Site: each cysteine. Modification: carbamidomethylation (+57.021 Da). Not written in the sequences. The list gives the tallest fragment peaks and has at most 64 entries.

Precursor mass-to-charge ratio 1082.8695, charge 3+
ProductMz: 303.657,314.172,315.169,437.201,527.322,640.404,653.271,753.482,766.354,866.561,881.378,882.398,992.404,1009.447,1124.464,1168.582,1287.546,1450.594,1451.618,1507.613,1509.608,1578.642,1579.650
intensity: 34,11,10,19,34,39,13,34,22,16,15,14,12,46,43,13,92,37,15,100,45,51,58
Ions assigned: 437.201 y3 +MMR, 653.271 y5 +SE, 766.354 y6 +L, 881.378 y7 +D, 1009.447 y8 +Q, 1124.464 y9 +D, 1287.546 y10 +Y, 1450.594 y11 +Y, 1507.613 y12 +G, 1578.642 y13 +A, 527.322 b5, 640.404 b6 +I, 753.482 b7 +L, 866.561 b8 +I, 992.404 y8-NH3, 314.172 internal DVV, 1579.650 y13+i
Shortlist:
1. LGKEVILIDVVDTCLAGYYDQDLSEMMR: 0.90
Error: +6.4 ppm | Cleavages seen: 14 of 27 | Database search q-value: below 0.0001 | Observed mass: 3245.587 Da

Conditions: The sample derives from Streptococcus mutans serotype C. Sample conditions: material: cytoplasmic membrane; medium: Terleckyj defined medium; genotype: wild type. The peptides come from proteins digested with trypsin. Instrument | Q Exactive HF.